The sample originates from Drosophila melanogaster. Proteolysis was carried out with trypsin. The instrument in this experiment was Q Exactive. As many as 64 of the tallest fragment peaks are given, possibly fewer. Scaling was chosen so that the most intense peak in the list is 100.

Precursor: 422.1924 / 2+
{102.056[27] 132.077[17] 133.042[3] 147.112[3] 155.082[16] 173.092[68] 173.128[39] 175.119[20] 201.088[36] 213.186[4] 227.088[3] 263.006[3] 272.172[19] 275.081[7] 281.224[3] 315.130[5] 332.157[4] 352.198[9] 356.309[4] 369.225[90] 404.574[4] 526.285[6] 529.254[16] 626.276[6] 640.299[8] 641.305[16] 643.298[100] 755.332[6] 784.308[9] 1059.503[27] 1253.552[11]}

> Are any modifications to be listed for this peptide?
Yep: carbamidomethylation on C4.

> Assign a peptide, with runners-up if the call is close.
- AENC[+57.0215]PPR - 99%

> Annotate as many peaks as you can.
175.119 y1 | 272.172 y2 | 369.225 y3 | 529.254 y4 | 643.298 y5 | 201.088 b2 | 315.130 b3 | 352.198 y3-NH3 | 626.276 y5-NH3 | 173.092 a2 | 275.081 int. NC[+57.0215] | 102.056 imm E | 133.042 imm C(cam)

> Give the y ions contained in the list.
y1, y2, y3, y4 and y5.

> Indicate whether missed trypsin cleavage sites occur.
No, none.